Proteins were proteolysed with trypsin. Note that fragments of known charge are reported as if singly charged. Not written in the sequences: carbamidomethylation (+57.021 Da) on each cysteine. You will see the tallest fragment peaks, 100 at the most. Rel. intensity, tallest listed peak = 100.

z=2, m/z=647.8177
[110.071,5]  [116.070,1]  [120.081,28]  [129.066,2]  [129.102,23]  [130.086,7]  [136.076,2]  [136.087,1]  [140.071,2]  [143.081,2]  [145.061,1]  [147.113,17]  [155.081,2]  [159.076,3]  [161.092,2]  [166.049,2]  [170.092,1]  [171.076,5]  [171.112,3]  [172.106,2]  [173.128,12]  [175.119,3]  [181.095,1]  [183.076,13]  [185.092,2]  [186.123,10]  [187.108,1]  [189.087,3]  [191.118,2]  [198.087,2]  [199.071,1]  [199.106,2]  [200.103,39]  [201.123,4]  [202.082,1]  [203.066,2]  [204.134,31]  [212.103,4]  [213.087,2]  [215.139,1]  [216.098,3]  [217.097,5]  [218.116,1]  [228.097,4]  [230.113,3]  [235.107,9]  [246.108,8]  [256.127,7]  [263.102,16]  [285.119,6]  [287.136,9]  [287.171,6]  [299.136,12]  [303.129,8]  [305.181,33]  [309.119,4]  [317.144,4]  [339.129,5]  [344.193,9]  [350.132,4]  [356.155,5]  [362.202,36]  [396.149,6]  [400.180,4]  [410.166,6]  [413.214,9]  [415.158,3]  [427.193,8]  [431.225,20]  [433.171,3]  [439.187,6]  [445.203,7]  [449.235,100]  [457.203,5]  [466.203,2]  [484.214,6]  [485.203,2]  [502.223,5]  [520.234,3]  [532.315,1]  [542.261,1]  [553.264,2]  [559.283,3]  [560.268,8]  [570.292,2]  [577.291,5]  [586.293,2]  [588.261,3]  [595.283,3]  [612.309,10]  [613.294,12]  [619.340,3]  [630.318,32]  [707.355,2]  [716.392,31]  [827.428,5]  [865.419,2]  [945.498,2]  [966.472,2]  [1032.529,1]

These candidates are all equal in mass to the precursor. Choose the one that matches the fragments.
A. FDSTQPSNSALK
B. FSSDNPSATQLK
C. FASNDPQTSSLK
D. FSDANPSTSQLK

Chosen: A (FDSTQPSNSALK).

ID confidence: 99%
Assignments: 147.113: y1+; 619.340: y6+; 716.392: y7+; 945.498: y9+; 1032.529: y10+; 263.102: b2+; 350.132: b3+; 129.102: y1-H2O+; 130.086: y1-NH3+; 827.428: y8-NH3+; 433.171: b4-H2O+; 235.107: a2+; 120.081: imm. F